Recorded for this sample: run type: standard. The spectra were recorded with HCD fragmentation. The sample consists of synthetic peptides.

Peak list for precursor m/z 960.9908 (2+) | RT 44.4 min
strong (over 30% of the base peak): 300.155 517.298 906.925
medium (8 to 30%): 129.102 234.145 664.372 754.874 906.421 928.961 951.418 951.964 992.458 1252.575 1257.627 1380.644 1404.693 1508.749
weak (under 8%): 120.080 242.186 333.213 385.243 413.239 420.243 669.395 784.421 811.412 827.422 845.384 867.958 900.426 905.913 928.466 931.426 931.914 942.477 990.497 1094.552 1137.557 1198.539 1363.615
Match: ADLIKQDFYYFPSVSK
Confidence: firm
Competing matches: none in contention
Mods: none | Calculated monoisotopic mass: 1919.9669 Da | Matched intensity: 60% | Cleavages seen: 13 of 15 | Observed mass: 1919.967 Da | Order not shown by the fragments: A1-D2, S15-K16
Fragment matches:
- y(2)+, 234.145
- y(3)+, 333.213
- y(4)+, 420.243
- y(5)+, 517.298
- y(6)+, 664.372
- y(7)+, 827.422
- y(8)+, 990.497
- y(9)+, 1137.557
- y(10)+, 1252.575
- y(11)+, 1380.644
- y(12)+, 1508.749
- y(12)++, 754.874
- y(13)++, 811.412
- y(14)++, 867.958
- b(3)+, 300.155
- b(4)+, 413.239
- b(6)+, 669.395
- b(7)+, 784.421
- b(9)+, 1094.552
- b(10)+, 1257.627
- b(11)+, 1404.693
- y(1)-H2O+, 129.102
- y(11)-NH3+, 1363.615
- a(4)+, 385.243
- int IK, 242.186
- imm F, 120.080